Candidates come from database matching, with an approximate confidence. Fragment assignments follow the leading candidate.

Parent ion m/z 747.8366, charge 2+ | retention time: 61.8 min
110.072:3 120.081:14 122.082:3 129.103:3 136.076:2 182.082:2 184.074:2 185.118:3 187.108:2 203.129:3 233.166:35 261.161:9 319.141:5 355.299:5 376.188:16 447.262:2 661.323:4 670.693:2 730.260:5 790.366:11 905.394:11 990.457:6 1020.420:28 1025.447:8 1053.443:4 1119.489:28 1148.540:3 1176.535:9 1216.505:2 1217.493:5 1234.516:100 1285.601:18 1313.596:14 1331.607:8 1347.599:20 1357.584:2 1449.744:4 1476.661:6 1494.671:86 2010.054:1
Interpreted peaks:
- y1, 182.082
- y2, 319.141
- y4, 661.323
- y5, 790.366
- y6, 905.394
- y7, 1020.420
- y8, 1119.489
- y9, 1234.516
- y10, 1347.599
- b2, 261.161
- b3, 376.188
- b8, 990.457
- b9, 1176.535
- b10, 1313.596
- y9-18, 1216.505
- y9-17, 1217.493
- a2, 233.166
- a9, 1148.540
- a10, 1285.601
- p, 1494.671
- imm H, 110.072
- imm F, 120.081
- imm Y, 136.076
First choice: FIDVDDERWHY
Reliability: 99%
Bonds covered: 10 of 10
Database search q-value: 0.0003
Species: Homo sapiens
Stretches of unproven order: none

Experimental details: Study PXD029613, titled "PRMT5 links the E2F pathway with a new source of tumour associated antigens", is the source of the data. Material from Homo sapiens was analysed. Experimental condition: strain: HCT116; material: colon cancer cells. Protease: none. These spectra were measured on Orbitrap Fusion Lumos.